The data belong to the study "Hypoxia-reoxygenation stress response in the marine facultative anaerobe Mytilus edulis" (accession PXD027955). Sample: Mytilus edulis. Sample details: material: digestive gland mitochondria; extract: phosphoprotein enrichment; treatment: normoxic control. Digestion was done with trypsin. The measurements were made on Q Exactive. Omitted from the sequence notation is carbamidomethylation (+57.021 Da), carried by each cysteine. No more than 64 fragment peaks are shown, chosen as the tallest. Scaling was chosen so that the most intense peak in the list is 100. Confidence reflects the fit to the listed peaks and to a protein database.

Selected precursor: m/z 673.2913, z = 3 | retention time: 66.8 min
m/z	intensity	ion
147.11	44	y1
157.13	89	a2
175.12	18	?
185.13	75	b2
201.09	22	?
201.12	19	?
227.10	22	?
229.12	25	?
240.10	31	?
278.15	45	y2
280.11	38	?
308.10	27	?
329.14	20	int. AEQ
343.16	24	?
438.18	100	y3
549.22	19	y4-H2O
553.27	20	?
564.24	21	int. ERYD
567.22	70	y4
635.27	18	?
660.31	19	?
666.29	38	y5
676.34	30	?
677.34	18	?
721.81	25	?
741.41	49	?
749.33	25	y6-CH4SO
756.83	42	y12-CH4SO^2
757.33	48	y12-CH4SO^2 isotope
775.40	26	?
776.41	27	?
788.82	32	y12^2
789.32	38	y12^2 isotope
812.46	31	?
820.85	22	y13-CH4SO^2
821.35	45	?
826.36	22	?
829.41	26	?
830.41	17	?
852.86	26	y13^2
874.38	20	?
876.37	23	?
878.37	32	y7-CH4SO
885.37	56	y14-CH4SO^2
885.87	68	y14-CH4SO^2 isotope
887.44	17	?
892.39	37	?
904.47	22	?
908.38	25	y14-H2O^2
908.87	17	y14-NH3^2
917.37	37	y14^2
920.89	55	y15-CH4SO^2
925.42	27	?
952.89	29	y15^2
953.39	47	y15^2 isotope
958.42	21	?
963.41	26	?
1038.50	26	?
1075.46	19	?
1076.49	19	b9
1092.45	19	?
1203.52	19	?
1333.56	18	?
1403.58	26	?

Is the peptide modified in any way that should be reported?
Yep: oxidation on M11.

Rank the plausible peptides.
  LAEQAERYDEM[+15.9949]VECMK - high, 99%

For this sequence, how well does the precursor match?
The calculated m/z comes out at 673.2936, for an error of -3.5 ppm.

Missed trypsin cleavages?
missed=1; after R7.